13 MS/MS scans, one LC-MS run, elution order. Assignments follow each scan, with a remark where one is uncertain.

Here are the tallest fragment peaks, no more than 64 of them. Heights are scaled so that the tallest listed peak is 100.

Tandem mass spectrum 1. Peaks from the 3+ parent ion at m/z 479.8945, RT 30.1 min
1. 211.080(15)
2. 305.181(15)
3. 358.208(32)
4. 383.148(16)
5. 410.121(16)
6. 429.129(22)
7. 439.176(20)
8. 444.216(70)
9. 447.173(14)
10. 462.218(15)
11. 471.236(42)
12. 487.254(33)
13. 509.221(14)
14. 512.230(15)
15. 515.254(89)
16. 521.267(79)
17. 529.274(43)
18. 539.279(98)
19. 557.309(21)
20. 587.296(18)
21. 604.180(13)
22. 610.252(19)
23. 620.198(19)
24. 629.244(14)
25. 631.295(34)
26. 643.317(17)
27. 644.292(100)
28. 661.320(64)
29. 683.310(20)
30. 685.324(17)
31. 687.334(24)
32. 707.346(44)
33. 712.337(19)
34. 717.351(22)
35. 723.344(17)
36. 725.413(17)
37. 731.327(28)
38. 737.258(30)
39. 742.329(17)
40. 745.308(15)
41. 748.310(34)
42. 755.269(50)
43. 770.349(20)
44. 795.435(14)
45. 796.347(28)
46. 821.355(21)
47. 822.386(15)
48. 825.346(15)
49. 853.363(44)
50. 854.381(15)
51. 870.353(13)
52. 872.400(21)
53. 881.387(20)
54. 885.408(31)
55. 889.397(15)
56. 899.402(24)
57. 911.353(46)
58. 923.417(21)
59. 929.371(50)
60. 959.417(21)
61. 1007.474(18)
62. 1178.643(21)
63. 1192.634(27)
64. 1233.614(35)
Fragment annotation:
ion	m/z
y3 +QT(-18.01)K	358.208
y4 +Y	521.267
y5 +W	707.346
y7 +ES	923.417
y7(2+)	462.218
b4	444.216
b5 +A	515.254
b6 +E	644.292
b7 +S	731.327
b8-H2O	899.402
Best hit: SRAEAESWYQT(-18.01)K
Confidence: leaning, 75%
Competing matches: something else (doubtful, 25%)

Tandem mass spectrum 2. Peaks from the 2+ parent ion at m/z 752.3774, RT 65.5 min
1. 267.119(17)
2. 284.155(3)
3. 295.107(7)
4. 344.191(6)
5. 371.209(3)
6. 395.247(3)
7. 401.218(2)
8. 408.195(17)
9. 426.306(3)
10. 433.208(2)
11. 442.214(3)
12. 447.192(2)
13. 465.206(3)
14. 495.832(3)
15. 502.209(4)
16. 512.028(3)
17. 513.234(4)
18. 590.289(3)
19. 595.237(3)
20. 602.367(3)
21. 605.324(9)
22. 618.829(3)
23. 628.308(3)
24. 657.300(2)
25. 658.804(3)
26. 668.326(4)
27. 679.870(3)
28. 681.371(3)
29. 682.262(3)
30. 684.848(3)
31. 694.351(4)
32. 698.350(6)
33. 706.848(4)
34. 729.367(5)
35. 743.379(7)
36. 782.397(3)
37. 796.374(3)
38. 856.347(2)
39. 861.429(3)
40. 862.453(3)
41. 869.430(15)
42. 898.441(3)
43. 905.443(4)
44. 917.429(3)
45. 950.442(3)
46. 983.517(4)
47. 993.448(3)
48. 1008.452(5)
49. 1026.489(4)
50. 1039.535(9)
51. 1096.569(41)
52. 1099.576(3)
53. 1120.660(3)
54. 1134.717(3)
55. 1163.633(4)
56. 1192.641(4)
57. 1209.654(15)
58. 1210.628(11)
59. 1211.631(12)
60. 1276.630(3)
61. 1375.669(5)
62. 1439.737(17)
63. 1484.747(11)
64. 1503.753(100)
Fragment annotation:
ion	m/z
y6	782.397
y7 +S	869.430
y9 +GL	1039.535
y10 +G	1096.569
y11 +I	1209.654
y11(2+)	605.324
b2 +M(+15.99)F	295.107
b3 +I	408.195
b4 +G	465.206
y11-NH3	1192.641
b4-CH4SO	401.218
a2	267.119
precursor-H2O(2+)	743.379
Best hit: M(+15.99)FIGGLSW(+3.99)DTTKK
Confidence: doubtful, 30%
Competing matches: something else (leaning, 70%)

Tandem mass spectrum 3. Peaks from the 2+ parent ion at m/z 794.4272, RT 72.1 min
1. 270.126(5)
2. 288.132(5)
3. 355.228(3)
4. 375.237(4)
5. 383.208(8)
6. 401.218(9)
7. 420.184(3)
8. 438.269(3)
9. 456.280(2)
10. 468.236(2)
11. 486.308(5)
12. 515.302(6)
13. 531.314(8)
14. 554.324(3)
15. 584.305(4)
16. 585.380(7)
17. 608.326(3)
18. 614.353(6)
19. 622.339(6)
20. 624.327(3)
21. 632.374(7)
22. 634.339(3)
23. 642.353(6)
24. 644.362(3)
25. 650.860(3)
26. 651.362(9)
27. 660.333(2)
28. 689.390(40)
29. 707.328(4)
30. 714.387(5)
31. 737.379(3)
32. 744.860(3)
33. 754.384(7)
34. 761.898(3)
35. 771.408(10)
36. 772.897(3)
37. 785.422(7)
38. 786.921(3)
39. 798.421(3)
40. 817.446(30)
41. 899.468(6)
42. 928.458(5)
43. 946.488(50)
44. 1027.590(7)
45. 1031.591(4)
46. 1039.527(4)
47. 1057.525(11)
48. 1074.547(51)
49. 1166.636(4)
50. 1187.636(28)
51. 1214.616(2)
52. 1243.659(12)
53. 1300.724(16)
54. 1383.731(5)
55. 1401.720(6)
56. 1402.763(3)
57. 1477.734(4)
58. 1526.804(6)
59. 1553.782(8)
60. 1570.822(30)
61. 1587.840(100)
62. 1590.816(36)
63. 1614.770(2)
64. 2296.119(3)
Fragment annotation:
ion	m/z
y3 +TVR	375.237
y4 +K(+27.99)	531.314
y5 +T	632.374
y6 +G	689.390
y7 +Q	817.446
y8 +E	946.488
y9 +Q	1074.547
y10 +L	1187.636
y11 +L	1300.724
y11(2+)	650.860
b2 +WT	288.132
b3 +L	401.218
b5 +LQ	642.353
b6 +E	771.408
b7 +Q	899.468
b9 +GT	1057.525
y5-H2O	614.353
y12-H2O	1383.731
b2-H2O	270.126
b3-H2O	383.208
b6-NH3	754.384
b9-H2O	1039.527
precursor-H2O(2+)	785.422
precursor	1587.840
int. TLLQ	456.280
Best hit: WTLLQEQGTK(+27.99)TVR
Confidence: fairly confident, 85%
Competing matches: something else (doubtful, 15%)
Calculated monoisotopic mass: 1586.8417 Da; Matched intensity: 66%

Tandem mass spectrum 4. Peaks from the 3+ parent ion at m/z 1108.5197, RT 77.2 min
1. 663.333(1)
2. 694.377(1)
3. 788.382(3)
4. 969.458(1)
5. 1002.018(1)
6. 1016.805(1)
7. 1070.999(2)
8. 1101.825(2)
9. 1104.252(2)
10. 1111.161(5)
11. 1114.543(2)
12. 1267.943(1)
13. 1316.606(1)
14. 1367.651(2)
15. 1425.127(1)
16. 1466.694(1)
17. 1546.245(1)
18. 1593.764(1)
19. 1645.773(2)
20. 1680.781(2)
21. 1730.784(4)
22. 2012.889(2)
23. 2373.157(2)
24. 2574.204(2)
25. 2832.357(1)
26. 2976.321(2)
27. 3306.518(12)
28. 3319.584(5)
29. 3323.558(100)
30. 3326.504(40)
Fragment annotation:
ion	m/z
y6	694.377
y9 +YQE	1114.543
y15	1730.784
y23	2574.204
b6	663.333
b15	1593.764
b16 +S	1680.781
b15-H2O(2+)	788.382
precursor	3323.558
Best hit: YLSEVASGDNKQTTVSN(+0.98)SQQAYQEAFEISK
Confidence: doubtful, 35%
Competing matches: YLSEVASGDNKQTTVSNSQQ(+0.98)AYQEAFEISK (doubtful, 10%); YLSEVASGDNKQTTVSNSQ(+0.98)QAYQEAFEISK (doubtful, 10%); something else (tentative, 45%)
The fragments leave the site open.

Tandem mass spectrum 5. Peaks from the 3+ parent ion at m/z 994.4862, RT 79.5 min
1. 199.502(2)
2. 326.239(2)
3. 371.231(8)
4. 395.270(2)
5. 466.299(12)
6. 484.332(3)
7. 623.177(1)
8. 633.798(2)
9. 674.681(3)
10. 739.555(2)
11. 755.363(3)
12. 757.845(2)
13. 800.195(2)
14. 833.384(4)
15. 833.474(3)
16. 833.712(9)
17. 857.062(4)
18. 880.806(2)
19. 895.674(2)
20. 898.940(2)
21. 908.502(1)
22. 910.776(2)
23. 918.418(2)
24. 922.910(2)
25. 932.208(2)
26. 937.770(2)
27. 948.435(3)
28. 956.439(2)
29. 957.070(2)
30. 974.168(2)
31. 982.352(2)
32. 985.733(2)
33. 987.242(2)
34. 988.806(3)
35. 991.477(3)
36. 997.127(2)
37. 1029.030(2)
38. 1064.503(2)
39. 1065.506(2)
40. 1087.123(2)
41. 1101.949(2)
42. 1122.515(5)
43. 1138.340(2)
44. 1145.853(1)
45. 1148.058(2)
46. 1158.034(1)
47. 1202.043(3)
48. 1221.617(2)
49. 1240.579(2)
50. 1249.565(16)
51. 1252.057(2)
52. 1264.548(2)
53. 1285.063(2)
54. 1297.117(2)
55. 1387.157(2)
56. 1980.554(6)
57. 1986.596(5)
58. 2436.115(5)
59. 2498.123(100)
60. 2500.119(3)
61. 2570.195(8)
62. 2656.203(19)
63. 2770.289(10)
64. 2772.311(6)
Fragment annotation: no assignments
Best hit: no reliable match

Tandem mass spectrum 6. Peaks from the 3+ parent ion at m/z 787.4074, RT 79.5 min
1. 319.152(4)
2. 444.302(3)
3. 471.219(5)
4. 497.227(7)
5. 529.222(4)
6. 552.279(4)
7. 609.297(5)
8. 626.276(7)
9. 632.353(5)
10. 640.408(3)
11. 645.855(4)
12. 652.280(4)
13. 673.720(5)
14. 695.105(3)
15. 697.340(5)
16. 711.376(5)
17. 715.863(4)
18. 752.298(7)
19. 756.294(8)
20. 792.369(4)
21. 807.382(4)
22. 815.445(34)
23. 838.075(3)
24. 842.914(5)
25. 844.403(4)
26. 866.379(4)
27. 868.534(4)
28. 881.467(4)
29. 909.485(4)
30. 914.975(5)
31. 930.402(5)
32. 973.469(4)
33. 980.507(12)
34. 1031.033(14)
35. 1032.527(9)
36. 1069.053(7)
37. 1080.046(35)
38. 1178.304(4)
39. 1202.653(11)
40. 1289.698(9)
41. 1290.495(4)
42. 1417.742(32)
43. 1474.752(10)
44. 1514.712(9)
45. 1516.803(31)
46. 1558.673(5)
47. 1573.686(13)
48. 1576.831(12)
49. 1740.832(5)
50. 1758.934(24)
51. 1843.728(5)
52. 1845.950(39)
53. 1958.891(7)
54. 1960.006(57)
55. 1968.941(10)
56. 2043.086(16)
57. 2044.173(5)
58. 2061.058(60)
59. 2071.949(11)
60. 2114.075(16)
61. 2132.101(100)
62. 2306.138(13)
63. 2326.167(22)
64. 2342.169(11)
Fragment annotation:
ion	m/z
y3 +LRR	444.302
y10	1202.653
y11 +S	1289.698
y12 +Q	1417.742
y13 +V	1516.803
y14(2+) +L	815.445
y15 +E	1758.934
y16 +S	1845.950
y17 +N	1960.006
y17(2+)	980.507
y18 +T	2061.058
y18(2+)	1031.033
y19 +A	2132.101
b8	844.403
b14(2+)	715.863
y16-NH3(2+)	914.975
y19-H2O	2114.075
b5-H2O	497.227
Best hit: EVATNSELVQSGKSEIS(+27.99)ELRR
Confidence: tentative, 55%
Competing matches: EVATNSELVQSGKS(+27.99)EISELRR (doubtful, 25%); something else (doubtful, 20%)
The fragments leave the site open.

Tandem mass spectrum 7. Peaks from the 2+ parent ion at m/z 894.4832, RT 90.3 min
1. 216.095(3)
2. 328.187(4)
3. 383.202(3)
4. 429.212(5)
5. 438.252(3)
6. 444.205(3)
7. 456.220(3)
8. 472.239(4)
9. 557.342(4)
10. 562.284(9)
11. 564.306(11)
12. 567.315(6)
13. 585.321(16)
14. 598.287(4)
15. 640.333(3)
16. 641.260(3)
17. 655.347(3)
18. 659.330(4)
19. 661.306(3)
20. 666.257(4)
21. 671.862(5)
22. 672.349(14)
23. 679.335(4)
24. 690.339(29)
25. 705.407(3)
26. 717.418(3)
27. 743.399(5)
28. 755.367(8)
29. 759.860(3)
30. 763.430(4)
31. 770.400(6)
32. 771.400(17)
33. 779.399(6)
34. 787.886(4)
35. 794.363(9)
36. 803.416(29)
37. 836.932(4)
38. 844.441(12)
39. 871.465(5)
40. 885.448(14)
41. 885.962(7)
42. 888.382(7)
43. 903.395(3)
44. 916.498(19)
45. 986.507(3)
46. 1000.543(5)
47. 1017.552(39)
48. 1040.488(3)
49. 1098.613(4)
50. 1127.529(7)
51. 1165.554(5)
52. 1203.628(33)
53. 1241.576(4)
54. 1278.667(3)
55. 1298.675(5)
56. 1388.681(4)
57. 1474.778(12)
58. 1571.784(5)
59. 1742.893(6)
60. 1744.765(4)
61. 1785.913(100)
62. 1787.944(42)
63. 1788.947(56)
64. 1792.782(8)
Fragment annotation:
ion	m/z
y5	562.284
y6 +Q	690.339
y7 +L	803.416
y8 +L	916.498
y9 +T	1017.552
y10 +W	1203.628
b3 +VLD	328.187
b5 +TK(+27.99)	585.321
b6 +W	771.400
b9 +TLL	1098.613
y13-H2O(2+)	779.399
b5-H2O	567.315
precursor-NH3(2+)	885.962
precursor	1787.944
precursor iso1	1788.947
Best hit: VLDTK(+27.99)WTLLQEQGTK
Confidence: fairly confident, 90%
Competing matches: n/a
Calculated monoisotopic mass: 1786.9465 Da; Matched intensity: 48%

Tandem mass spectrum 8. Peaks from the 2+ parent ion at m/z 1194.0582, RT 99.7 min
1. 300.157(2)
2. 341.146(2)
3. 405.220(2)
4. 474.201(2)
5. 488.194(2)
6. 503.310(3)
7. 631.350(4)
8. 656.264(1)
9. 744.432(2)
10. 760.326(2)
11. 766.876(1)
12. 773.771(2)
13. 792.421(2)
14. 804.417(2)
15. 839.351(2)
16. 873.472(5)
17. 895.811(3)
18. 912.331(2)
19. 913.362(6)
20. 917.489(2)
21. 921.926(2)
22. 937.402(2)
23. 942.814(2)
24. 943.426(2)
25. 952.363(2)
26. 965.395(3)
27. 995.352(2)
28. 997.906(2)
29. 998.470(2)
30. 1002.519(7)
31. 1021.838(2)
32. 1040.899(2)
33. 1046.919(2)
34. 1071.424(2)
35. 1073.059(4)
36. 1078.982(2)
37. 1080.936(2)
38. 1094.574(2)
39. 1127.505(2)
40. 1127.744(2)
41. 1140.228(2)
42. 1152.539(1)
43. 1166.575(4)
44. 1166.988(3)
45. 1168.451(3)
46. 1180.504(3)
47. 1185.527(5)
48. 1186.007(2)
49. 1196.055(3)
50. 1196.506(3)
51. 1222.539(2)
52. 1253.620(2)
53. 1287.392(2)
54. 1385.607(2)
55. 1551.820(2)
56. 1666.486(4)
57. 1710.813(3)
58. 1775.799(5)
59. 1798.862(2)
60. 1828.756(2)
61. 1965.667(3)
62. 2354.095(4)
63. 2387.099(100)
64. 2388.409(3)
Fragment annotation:
ion	m/z
y6	631.350
y7 +L	744.432
y8 +E	873.472
y9 +E	1002.519
b5	488.194
b8 +WYQ	965.395
b10 +T(+27.99)K	1222.539
b11 +Y	1385.607
y13-H2O(2+)	766.876
b6-H2O	656.264
a8	937.402
precursor-NH3(2+)	1185.527
precursor	2387.099
Best hit: AEAESWYQT(+27.99)KYEELQVTAGR
Confidence: doubtful, 20%
Competing matches: AEAESWYQTK(+27.99)YEELQVTAGR (doubtful, 20%); something else (tentative, 60%)
The fragments leave the site open.

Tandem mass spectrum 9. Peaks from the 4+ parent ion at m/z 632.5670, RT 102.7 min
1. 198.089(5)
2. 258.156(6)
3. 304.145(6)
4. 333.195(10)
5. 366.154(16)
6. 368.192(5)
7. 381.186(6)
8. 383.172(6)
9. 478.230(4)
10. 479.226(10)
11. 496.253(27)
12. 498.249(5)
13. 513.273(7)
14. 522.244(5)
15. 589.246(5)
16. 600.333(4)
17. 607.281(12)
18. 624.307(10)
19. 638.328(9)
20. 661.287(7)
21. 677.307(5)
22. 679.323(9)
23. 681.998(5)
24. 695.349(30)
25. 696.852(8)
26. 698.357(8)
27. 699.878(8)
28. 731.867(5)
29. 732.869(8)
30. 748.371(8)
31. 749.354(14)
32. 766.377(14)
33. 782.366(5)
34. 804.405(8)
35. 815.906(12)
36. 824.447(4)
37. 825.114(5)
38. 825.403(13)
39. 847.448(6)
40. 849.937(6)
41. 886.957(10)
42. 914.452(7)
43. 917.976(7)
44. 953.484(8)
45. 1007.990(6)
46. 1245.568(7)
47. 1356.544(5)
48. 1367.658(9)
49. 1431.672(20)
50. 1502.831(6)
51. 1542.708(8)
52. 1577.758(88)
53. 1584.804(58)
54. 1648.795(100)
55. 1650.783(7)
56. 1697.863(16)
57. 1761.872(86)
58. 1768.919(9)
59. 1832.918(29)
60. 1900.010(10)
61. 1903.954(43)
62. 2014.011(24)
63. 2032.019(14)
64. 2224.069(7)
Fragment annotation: no assignments
Best hit: unknown

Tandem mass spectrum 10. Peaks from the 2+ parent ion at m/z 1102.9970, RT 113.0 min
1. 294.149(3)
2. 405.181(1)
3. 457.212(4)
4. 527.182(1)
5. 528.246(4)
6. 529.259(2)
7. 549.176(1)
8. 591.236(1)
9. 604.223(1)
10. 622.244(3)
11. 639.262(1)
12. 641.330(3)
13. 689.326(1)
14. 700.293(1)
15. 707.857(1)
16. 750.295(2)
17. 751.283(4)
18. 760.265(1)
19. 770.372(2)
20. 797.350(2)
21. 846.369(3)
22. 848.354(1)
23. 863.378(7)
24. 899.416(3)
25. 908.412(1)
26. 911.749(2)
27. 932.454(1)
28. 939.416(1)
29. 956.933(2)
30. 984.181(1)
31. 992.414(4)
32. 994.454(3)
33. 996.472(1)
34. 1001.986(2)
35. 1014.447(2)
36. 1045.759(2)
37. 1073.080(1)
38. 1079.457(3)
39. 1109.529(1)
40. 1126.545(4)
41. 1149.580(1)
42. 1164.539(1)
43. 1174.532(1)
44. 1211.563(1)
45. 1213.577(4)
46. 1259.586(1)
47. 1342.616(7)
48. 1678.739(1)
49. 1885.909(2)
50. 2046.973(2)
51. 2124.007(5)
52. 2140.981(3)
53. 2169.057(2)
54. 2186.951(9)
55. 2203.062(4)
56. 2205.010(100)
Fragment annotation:
ion	m/z
y2 +M(+15.99)K	294.149
y3 +Y	457.212
y4 +A	528.246
y5 +L	641.330
y6 +E	770.372
y7 +E	899.416
y9 +LN	1126.545
y10 +S	1213.577
y11 +E	1342.616
b5	622.244
b6 +Q	750.295
b7 +I	863.378
b8 +E	992.414
b9 +S	1079.457
y9-NH3	1109.529
y10-CH4SO	1149.580
b5-H2O	604.223
b10-H2O	1174.532
int. M(+31.99)QI	405.181
Best hit: TDLEM(+31.99)QIESLNEELAYM(+15.99)K
Confidence: fairly confident, 85%
Competing matches: something else (doubtful, 15%)
Calculated monoisotopic mass: 2203.9865 Da; Matched intensity: 25%

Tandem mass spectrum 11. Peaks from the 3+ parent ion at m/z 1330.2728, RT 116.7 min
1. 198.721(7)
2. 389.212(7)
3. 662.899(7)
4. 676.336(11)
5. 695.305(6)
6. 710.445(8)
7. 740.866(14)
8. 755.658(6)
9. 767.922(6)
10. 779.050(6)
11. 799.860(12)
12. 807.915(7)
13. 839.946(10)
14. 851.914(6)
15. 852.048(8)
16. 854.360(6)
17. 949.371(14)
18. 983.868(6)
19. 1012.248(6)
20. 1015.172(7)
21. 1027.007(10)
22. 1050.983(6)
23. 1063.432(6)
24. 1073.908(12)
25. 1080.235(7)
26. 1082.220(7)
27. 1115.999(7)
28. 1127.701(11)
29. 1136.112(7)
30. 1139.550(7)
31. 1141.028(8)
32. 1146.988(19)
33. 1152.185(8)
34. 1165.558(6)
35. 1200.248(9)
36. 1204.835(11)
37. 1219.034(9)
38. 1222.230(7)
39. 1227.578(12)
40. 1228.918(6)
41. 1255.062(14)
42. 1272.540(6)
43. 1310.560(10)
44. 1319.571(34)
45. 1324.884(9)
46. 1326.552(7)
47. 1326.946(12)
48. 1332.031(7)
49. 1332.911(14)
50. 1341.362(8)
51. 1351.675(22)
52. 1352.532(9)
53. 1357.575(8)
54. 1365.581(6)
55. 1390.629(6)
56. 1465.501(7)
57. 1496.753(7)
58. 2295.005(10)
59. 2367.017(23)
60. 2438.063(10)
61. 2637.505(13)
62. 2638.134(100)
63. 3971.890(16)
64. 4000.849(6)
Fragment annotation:
ion	m/z
y13	1351.675
y13(2+)	676.336
y14(2+) +E	740.866
b21	2367.017
b22 +A	2438.063
b23(2+) +A	1255.062
b24 +E	2638.134
b24(2+)	1319.571
b24-H2O(2+)	1310.560
Best hit: VDIDEFDEN(+0.98)KFVDEQEEAAAAAAEPGPDPSEVDGLLR
Confidence: doubtful, 25%
Competing matches: VDIDEFDENKFVDEQ(+0.98)EEAAAAAAEPGPDPSEVDGLLR (doubtful, 10%); something else (leaning, 65%)
The fragments leave the site open.

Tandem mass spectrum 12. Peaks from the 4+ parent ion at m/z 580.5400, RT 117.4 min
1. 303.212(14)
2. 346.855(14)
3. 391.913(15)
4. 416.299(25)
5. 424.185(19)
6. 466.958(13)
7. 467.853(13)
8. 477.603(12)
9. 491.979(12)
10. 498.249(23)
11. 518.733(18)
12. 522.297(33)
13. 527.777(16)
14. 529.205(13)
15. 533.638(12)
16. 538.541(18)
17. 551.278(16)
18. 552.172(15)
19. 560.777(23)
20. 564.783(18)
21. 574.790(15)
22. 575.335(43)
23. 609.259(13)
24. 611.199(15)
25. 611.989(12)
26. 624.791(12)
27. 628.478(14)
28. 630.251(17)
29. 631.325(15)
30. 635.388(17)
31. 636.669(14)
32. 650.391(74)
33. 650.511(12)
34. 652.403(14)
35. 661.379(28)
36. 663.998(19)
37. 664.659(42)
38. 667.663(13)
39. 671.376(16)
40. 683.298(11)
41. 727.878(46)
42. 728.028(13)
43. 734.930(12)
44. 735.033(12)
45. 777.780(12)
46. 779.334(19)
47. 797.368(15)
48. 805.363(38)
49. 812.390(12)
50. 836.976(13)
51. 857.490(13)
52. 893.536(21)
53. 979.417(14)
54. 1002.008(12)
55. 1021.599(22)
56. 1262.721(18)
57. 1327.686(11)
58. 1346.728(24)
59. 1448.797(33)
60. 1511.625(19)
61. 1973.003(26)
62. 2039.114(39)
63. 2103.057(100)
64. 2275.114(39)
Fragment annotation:
ion	m/z
y2 +RK	303.212
y3 +L	416.299
y5 +AY	650.391
y9(2+)	575.335
y10 +L	1262.721
y12 +EG	1448.797
y16(3+)	663.998
y16(4+)	498.249
y17 +L	2103.057
y14-NH3(2+)	836.976
Best hit: TDLEM(+15.99)QIEGLKEELAYLRK and an aluminium ion in place of three protons (+23.958 Da), position not fixed by the fragments
Confidence: doubtful, 30%
Competing matches: something else (leaning, 70%)

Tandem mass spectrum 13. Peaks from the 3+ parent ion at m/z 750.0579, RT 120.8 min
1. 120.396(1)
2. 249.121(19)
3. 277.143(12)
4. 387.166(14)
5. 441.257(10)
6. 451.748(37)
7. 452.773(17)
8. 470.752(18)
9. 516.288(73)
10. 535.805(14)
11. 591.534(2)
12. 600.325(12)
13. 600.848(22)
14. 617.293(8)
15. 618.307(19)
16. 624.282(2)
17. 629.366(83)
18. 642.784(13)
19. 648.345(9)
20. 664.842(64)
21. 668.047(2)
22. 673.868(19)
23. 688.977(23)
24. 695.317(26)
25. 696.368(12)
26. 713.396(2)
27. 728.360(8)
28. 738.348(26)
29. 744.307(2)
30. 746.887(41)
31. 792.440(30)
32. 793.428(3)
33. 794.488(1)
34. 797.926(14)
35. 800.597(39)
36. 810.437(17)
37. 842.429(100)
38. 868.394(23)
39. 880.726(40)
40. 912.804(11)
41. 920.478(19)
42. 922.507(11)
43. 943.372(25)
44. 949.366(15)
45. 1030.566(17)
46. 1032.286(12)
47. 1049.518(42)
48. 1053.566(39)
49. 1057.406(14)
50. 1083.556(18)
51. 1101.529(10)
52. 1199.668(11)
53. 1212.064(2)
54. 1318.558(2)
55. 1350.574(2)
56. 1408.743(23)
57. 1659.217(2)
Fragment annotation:
ion	m/z
y4	516.288
y5 +I	629.366
y6 +Y	792.440
y7 +Q	920.478
y8 +E	1049.518
b6	713.396
b7 +E	842.429
b10(2+) +PLF	600.325
b11(2+) +E	664.842
b6-NH3	696.368
Best hit: TVRQN(+0.98)LEPLFEQYINNLR
Confidence: tentative, 50%
Competing matches: TVRQ(+0.98)NLEPLFEQYINNLR (doubtful, 35%); something else (doubtful, 15%)
The fragments leave the site open.

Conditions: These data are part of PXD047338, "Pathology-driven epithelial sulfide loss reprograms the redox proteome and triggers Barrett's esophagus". Species sampled: Homo sapiens. Sample conditions: material: esophageal biopsy. For digestion, trypsin was used. The instrument used was timsTOF Pro 2.